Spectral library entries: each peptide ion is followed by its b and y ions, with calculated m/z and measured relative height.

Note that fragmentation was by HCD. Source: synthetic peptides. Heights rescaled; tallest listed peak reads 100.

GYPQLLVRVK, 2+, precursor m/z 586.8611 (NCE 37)
> [147.113, 4.0] = y1
> [221.092, 5.0] = b2
> [246.181, 3.0] = y2
> [402.282, 12.0] = y3
> [428.292, 6.0] = y7 2+
> [476.819, 66.0] = y8 2+
> [501.351, 23.0] = y4
> [559.287, 2.0] = b5
> [614.435, 54.0] = y5
> [727.519, 100.0] = y6
> [855.577, 44.0] = y7
> [927.541, 1.0] = b8
> [952.630, 44.0] = y8

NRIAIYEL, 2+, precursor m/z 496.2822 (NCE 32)
> [132.102, 36.0] = y1
> [261.145, 4.0] = y2
> [271.151, 6.0] = b2
> [384.235, 3.0] = b3
> [424.208, 2.0] = y3
> [455.272, 28.0] = b4
> [568.357, 100.0] = b5
> [731.420, 73.0] = b6
> [860.462, 57.0] = b7

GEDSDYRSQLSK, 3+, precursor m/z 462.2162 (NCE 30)
> [147.113, 14.0] = y1
> [187.071, 28.0] = b2
> [234.145, 17.0] = y2
> [302.098, 3.0] = b3
> [347.229, 5.0] = y3
> [359.714, 3.0] = y6 2+
> [441.246, 53.0] = y7 2+
> [498.759, 10.0] = y8 2+
> [542.275, 34.0] = y9 2+
> [562.320, 4.0] = y5
> [599.789, 100.0] = y10 2+
> [664.310, 1.0] = y11 2+
> [881.484, 2.0] = y7

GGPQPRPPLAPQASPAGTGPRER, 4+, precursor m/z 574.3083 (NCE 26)
> [212.103, 1.0] = b3
> [297.161, 2.0] = b6 2+
> [340.162, 4.0] = b4
> [345.688, 1.0] = b7 2+
> [441.897, 100.0] = y13 3+
> [450.756, 3.0] = b9 2+
> [465.576, 6.0] = y14 3+
> [470.752, 7.0] = y9 2+
> [486.275, 14.0] = b10 2+
> [514.268, 10.0] = y10 2+
> [534.801, 2.0] = b11 2+
> [549.786, 29.0] = y11 2+
> [567.973, 2.0] = y17 3+
> [593.315, 3.0] = b6
> [598.830, 2.0] = b12 2+
> [613.815, 13.0] = y12 2+
> [634.349, 2.0] = b13 2+
> [652.357, 57.0] = y19 3+
> [662.342, 53.0] = y13 2+
> [695.043, 5.0] = y20 3+
> [697.860, 4.0] = y14 2+
> [727.394, 2.0] = y21 3+
> [851.455, 2.0] = y17 2+
> [900.505, 7.0] = b9
> [971.542, 42.0] = b10

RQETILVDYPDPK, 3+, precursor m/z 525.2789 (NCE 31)
> [147.113, 14.0] = y1
> [244.166, 84.0] = y2
> [258.132, 3.0] = b4 2+
> [285.167, 1.0] = b2
> [314.674, 3.0] = b5 2+
> [359.193, 2.0] = y3
> [371.216, 5.0] = b6 2+
> [414.210, 5.0] = b3
> [456.245, 32.0] = y4
> [473.748, 2.0] = y8 2+
> [515.257, 34.0] = b4
> [619.309, 31.0] = y5
> [628.341, 100.0] = b5
> [645.335, 4.0] = y11 2+
> [734.336, 53.0] = y6
> [741.425, 69.0] = b6
> [833.404, 34.0] = y7
> [840.494, 6.0] = b7
> [946.488, 11.0] = y8
> [955.521, 16.0] = b8
> [1118.584, 2.0] = b9

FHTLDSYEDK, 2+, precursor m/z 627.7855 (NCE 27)
> [147.113, 7.0] = y1
> [262.140, 17.0] = y2
> [285.135, 100.0] = b2
> [386.182, 13.0] = b3
> [391.182, 4.0] = y3
> [499.266, 1.0] = b4
> [554.246, 41.0] = y4
> [614.293, 5.0] = b5
> [641.278, 12.0] = y5
> [701.325, 1.0] = b6
> [756.305, 8.0] = y6
> [864.389, 1.0] = b7
> [869.389, 13.0] = y7
> [970.436, 57.0] = y8
> [993.431, 3.0] = b8
> [1108.458, 3.0] = b9